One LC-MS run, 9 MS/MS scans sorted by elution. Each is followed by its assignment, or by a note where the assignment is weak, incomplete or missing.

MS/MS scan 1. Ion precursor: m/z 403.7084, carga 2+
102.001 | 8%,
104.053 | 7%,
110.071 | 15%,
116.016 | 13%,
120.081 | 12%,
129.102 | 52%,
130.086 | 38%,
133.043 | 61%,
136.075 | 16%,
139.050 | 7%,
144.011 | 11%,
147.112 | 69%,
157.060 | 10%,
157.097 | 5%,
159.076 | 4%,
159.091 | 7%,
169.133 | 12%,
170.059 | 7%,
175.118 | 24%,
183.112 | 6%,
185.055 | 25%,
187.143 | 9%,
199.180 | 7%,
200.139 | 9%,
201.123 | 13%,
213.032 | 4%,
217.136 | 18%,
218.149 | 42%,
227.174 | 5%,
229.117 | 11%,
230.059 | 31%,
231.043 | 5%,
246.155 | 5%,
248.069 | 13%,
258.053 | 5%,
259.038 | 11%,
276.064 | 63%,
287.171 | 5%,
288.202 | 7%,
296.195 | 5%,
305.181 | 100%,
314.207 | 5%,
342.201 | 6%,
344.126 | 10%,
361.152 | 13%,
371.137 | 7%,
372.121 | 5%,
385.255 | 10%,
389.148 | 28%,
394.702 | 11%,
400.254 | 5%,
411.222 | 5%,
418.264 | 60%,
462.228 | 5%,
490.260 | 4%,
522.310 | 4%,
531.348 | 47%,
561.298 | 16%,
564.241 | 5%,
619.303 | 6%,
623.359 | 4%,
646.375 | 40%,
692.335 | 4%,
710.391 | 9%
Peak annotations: y(1) +K (147.112), y(2) +A (218.149), y(3) +S (305.181), y(4) +I (418.264), y(5) +I (531.348), y(6) +D (646.375), b(2) +C(+57.02)D (276.064), b(3) +I (389.148), y(1)-H2O (129.102), y(1)-NH3 (130.086), y(2)-H2O (200.139), y(2)-NH3 (201.123), y(3)-H2O (287.171), y(4)-H2O (400.254), b(2)-H2O (258.053), b(3)-H2O (371.137), a(1) (133.043), a(2) (248.069), a(3) (361.152), p-H2O++ (394.702), internal-SA (159.076), internal-II-CO (199.180), internal-II (227.174), internal-DI (229.117), internal-IIS-H2O (296.195), internal-IIS (314.207), internal-DII (342.201)
Top hit: C(+57.02)DIISAK, 99%
Theoretical neutral mass: 805.4004 Da | Explained intensity: 67% | Cleavages seen: 6 of 6

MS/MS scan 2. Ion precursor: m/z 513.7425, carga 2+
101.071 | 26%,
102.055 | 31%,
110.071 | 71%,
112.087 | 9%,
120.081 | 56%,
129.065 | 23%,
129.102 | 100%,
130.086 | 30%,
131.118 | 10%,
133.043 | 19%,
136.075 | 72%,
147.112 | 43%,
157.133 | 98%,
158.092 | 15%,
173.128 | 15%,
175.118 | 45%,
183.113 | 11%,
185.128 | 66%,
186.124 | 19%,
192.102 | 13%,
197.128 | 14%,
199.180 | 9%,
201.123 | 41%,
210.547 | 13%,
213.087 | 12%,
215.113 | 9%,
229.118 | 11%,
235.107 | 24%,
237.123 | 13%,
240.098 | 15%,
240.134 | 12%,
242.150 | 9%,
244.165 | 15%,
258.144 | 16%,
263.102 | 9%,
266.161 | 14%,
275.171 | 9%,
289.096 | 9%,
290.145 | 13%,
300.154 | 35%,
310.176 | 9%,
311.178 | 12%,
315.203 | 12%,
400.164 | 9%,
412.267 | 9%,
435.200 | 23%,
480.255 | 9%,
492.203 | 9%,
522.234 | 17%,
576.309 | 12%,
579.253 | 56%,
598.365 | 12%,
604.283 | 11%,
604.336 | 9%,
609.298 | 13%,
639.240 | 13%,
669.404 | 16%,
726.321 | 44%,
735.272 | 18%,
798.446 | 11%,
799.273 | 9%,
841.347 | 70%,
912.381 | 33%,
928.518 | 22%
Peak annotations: y(1) +K (147.112), y(2) +Q (275.171), y(3) +C(+57.02) (435.200), y(4) +S (522.234), y(5) +G (579.253), y(6) +F (726.321), y(7) +D (841.347), y(8) +A (912.381), b(2) +LA (185.128), b(3) +D (300.154), y(1)-H2O (129.102), y(1)-NH3 (130.086), y(2)-NH3 (258.144), a(2) (157.133), imm. Q (101.071), imm. F (120.081), imm. C(cam) (133.043)
Top hit: LADFGSC(+57.02)QK at M+1, 99%
Theoretical neutral mass: 1024.4648 Da | Explained intensity: 48% | Cleavages seen: 8 of 8

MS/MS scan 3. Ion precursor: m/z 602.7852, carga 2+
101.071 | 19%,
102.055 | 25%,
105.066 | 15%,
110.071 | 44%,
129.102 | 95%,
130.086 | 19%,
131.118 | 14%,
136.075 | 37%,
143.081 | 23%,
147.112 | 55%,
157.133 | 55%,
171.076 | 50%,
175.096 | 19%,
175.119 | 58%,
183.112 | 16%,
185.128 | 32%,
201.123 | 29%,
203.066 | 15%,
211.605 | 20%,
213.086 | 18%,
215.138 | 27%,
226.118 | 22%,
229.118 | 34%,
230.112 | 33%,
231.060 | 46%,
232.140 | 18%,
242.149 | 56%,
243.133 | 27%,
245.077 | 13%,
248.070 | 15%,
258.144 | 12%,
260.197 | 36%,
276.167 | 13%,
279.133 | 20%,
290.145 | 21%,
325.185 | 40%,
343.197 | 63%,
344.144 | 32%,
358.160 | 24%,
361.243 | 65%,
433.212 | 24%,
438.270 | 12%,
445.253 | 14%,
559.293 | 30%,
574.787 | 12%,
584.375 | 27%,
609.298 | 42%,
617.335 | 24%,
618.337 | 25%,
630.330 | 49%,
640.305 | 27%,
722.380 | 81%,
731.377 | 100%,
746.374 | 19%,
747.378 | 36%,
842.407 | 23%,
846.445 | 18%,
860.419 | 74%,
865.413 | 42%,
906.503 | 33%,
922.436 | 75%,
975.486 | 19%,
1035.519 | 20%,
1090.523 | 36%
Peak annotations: y(1) +R (175.119), y(2) +G (232.140), y(4) +NV (445.253), y(5) +N (559.293), y(6) +A (630.330), y(7) +T (731.377), y(8) +E (860.419), b(2) +DD (231.060), b(3) +L (344.144), y(8)-H2O (842.407), a(2) (203.066), internal-DLE (358.160), imm. E (102.055)
Top hit: DDLETANNVGR at M+1, 99%
Theoretical neutral mass: 1202.5527 Da | Explained intensity: 24% | Cleavages seen: 8 of 10

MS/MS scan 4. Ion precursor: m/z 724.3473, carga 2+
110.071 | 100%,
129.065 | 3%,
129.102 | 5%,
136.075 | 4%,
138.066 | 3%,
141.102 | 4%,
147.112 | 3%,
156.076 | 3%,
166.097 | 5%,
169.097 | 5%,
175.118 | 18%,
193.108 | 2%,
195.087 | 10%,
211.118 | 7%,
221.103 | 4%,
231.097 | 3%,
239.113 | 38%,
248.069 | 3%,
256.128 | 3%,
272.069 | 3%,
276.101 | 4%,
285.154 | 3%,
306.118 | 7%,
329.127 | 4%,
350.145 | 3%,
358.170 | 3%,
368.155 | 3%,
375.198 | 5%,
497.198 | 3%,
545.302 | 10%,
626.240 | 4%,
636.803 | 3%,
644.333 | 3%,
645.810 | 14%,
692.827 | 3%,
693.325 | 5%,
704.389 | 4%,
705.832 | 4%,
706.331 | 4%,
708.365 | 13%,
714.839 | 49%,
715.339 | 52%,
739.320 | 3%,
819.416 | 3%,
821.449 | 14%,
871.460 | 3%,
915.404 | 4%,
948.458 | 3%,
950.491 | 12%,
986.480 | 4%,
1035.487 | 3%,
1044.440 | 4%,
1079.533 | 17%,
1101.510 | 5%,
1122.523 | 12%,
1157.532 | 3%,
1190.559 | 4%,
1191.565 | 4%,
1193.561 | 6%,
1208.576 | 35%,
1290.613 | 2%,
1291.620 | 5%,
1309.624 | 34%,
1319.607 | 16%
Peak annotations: y(1) +R (175.118), y(3) +AE (375.198), y(5) +GI (545.302), y(6) +Y (708.365), y(7) +L (821.449), y(8) +E (950.491), y(9) +E (1079.533), y(10) +E (1208.576), y(11) +T (1309.624), b(2) +HT (239.113), b(3) +E (368.155), b(4) +E (497.198), b(5) +E (626.240), b(6) +L (739.320), y(3)-NH3 (358.170), y(10)-H2O (1190.559), y(11)-H2O (1291.620), b(2)-H2O (221.103), b(3)-H2O (350.145), a(2) (211.118), p-H2O++ (714.839), internal-TE (231.097), imm. H (110.071), imm. Y (136.075), p-H2O++ 13C (715.339), y(10)-H2O 13C (1191.565)
Top hit: HTEEELYGIAER at M+1, 99%
Theoretical neutral mass: 1445.6787 Da | Explained intensity: 72% | Cleavages seen: 9 of 11

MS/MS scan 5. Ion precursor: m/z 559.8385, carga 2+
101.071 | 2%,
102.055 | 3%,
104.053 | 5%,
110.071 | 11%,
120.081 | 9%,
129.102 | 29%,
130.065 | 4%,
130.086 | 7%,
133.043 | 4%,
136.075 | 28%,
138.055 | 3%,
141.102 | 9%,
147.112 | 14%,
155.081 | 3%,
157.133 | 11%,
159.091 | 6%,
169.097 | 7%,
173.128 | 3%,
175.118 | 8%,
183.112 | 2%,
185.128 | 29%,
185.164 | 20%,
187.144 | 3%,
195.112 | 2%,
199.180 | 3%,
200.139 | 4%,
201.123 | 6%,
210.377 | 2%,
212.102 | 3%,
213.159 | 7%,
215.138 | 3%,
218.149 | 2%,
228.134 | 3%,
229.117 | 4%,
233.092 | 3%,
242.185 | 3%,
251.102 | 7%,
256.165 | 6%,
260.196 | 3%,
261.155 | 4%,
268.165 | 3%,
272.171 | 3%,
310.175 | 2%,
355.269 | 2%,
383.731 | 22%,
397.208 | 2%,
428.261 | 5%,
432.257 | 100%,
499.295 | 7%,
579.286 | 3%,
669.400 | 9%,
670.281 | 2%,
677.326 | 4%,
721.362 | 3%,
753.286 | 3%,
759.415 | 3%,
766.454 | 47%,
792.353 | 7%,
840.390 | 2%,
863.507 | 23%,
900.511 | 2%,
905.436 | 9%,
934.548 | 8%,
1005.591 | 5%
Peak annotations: y(1) +R (175.118), y(4) +GPV (428.261), y(5) +A (499.295), y(7) +GL (669.400), y(8) +P (766.454), y(8)++ (383.731), y(9) +P (863.507), y(9)++ (432.257), y(10) +A (934.548), b(2) +IA (185.128), b(3) +A (256.165), a(2) (157.133), internal-AP-CO (141.102), internal-PG (155.081), internal-AP (169.097), internal-PP (195.112), internal-PGL (268.165)
Top hit: IAAPPGLAGPVR, 99%
Theoretical neutral mass: 1117.6608 Da | Explained intensity: 53% | Cleavages seen: 7 of 11

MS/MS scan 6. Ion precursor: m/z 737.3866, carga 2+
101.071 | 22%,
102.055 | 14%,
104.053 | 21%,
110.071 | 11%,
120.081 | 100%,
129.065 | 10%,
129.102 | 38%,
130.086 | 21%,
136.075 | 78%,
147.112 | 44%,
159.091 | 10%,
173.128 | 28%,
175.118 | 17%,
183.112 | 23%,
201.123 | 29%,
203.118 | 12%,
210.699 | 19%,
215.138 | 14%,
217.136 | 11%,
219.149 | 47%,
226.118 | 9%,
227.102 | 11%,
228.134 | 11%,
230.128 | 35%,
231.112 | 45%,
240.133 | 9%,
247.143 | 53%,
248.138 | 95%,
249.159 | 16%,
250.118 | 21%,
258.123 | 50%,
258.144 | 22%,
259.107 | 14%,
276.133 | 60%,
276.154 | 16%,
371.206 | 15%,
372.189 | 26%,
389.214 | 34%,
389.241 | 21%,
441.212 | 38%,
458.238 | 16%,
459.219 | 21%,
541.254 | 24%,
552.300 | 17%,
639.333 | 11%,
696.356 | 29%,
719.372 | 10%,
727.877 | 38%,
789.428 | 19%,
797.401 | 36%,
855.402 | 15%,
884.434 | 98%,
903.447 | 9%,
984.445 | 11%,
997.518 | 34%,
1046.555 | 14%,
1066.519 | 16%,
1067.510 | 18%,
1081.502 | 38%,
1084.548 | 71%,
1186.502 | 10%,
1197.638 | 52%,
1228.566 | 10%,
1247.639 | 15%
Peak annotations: y(1) +K (147.112), y(2) +E (276.154), y(3) +L (389.241), y(4) +Y (552.300), y(5) +S (639.333), y(6) +G (696.356), y(7) +T (797.401), y(8) +S (884.434), y(9) +L (997.518), b(2) +QF (276.133), b(3) +L (389.214), y(1)-H2O (129.102), y(1)-NH3 (130.086), y(2)-H2O (258.144), b(2)-H2O (258.123), b(2)-NH3 (259.107), b(3)-H2O (371.206), b(3)-NH3 (372.189), b(4)-H2O (458.238), b(4)-NH3 (459.219), b(9)-H2O (903.447), b(10)-H2O (1066.519), b(10)-NH3 (1067.510), a(1) (101.071), a(2) (248.138), p-H2O++ (727.877), internal-LS-CO (173.128), internal-LS-H2O (183.112), internal-LS (201.123), imm. E (102.055), imm. F (120.081), imm. Y (136.075)
Top hit: QFLSLSTGSYLEK at M+1, 99%
Theoretical neutral mass: 1471.7559 Da | Explained intensity: 61% | Cleavages seen: 11 of 12

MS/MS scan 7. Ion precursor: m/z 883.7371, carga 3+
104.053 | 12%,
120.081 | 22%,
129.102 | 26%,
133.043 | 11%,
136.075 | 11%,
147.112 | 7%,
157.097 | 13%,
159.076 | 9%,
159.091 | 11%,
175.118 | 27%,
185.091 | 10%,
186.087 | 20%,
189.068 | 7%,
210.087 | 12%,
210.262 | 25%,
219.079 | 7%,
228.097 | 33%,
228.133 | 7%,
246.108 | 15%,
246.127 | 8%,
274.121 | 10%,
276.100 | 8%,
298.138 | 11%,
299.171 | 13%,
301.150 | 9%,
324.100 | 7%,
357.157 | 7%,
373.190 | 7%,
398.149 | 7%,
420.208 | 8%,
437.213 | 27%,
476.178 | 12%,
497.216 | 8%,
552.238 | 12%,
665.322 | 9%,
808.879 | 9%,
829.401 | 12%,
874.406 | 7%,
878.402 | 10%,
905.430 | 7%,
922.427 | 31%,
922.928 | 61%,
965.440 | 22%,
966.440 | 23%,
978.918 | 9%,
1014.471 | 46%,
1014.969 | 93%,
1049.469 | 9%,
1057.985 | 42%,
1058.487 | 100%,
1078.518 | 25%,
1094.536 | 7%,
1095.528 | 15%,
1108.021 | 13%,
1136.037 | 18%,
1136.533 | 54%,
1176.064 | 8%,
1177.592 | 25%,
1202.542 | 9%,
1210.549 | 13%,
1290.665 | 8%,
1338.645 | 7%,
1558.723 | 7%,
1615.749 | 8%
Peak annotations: y(1) +R (175.118), y(3) +FD (437.213), y(4) +D (552.238), y(5) +I (665.322), y(15)++ (874.406), y(16)++ +P (922.928), y(17)++ +S (966.440), y(18)++ +P (1014.969), y(19)++ +S (1058.487), y(20)++ +V (1108.021), y(21)++ +G (1136.533), b(2) +AS (159.076), b(3) +S (246.108), y(19)-H2O++ (1049.469), b(3)-H2O (228.097), internal-GV-CO (129.102), internal-GV (157.097), internal-SP (185.091), internal-MG (189.068), internal-SM (219.079), internal-SMG (276.100), imm. M (104.053), imm. F (120.081), imm. Y (136.075)
Top hit: ASSMGVSPSPM(+15.99)GGYKDNSTLIDFDR at M+1, 95%; else ASSMGVSPSP(+15.99)MGGYKDNSTLIDFDR at M+1, 5%
Theoretical neutral mass: 2647.1894 Da | Explained intensity: 53% | Cleavages seen: 13 of 24

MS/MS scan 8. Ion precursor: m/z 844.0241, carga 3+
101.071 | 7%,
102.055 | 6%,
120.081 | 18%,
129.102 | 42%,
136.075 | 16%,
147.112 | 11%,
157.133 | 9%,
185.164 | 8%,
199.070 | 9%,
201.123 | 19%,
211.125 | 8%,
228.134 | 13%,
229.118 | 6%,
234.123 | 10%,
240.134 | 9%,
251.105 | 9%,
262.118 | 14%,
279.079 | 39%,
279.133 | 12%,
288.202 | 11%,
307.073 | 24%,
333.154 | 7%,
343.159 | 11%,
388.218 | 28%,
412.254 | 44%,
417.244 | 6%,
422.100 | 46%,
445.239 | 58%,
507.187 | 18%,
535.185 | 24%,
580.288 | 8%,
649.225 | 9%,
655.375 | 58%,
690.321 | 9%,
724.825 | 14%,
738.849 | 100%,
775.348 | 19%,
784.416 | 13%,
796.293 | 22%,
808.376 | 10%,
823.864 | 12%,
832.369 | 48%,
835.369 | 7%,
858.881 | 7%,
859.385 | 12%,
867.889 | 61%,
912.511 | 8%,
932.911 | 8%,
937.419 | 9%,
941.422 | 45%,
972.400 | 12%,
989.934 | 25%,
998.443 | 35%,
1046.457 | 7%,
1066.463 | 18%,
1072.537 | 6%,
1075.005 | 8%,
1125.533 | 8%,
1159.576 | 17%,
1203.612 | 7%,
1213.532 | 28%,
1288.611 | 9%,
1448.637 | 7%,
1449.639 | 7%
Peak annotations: y(1) +K (147.112), y(4) +PGS (388.218), y(5) +G (445.239), y(7) +PI (655.375), y(8) +E (784.416), y(9) +K (912.511), y(10) +C(+57.02) (1072.537), y(11) +S (1159.576), y(11)++ (580.288), y(12) +E (1288.611), y(13) +C(+57.02) (1448.637), y(13)++ (724.825), y(14)++ +T (775.348), y(15)++ +N (832.369), y(16)++ +A (867.889), y(17)++ +F (941.422), y(18)++ +N (998.443), b(2) +C(+39.99)Y (307.073), b(3) +D (422.100), b(4) +L (535.185), b(5) +N (649.225), b(6) +F (796.293), y(1)-H2O (129.102), y(15)-NH3++ (823.864), y(16)-H2O++ (858.881), y(17)-NH3++ (932.911), y(18)-NH3++ (989.934), a(2) (279.079), a(4) (507.187), internal-DL-CO (201.123), internal-LN (228.134), internal-DL (229.118), internal-NF-CO (234.123), internal-NF (262.118), internal-NFA (333.154), internal-DLN (343.159), imm. E (102.055), imm. F (120.081), imm. Y (136.075), y(16)-H2O++ 13C (859.385), y(13) 13C (1449.639)
Top hit: C(+39.99)YDLNFANTC(+57.02)ESC(+57.02)KEPIGPGSK, 75%; else something unlisted, 25%

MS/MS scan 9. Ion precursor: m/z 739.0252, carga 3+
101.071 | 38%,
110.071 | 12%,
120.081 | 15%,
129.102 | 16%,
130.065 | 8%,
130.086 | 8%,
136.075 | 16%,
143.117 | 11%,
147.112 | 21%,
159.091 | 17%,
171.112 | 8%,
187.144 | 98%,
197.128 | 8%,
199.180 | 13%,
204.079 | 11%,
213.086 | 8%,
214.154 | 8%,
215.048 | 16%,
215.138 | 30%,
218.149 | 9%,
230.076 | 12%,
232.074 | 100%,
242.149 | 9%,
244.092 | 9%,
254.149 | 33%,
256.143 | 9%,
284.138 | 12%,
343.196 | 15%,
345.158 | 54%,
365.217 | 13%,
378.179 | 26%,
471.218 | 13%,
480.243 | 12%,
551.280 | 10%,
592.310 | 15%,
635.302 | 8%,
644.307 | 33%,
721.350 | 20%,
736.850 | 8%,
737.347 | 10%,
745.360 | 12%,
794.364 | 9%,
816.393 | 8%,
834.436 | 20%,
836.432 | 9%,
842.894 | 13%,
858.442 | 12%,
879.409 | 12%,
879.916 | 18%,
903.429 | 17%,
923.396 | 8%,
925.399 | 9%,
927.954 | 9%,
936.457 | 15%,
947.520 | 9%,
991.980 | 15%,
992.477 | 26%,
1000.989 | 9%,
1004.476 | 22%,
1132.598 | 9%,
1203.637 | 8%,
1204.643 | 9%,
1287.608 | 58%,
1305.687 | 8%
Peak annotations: y(1) +K (147.112), y(3) +AF (365.217), y(4) +N(+0.98) (480.243), y(5) +A (551.280), y(7) +GH (745.360), y(8) +A (816.393), y(9) +S (903.429), y(10) +T (1004.476), y(12) +PW (1287.608), y(12)++ (644.307), y(15)++ +GGA (736.850), y(16)++ +D (794.364), y(18)++ +GL (879.409), b(2) +AC(+57.02) (232.074), b(3) +I (345.158), y(1)-H2O (129.102), y(1)-NH3 (130.086), y(12)-H2O++ (635.302), a(2) (204.079), internal-IG-CO (143.117), internal-IG (171.112), internal-DGG (230.076), internal-PW-CO (256.143), internal-PW (284.138), imm. H (110.071), imm. F (120.081), imm. W (159.091), y(15)++ 13C (737.347), y(18)++ 13C (879.916)
Top hit: AC(+57.02)IIGLDGGAPWTSAGHAN(+0.98)AFK, 98%
Theoretical neutral mass: 2214.0528 Da | Explained intensity: 49% | Cleavages seen: 14 of 21

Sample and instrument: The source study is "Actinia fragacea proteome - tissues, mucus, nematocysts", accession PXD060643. This sample is of Actinia fragacea origin. Sample details: material: nematocysts; extract: SDT buffer protein extract, trypsin digest. The digesting enzyme was trypsin. The mass spectrometer used for acquisition was Q Exactive HF.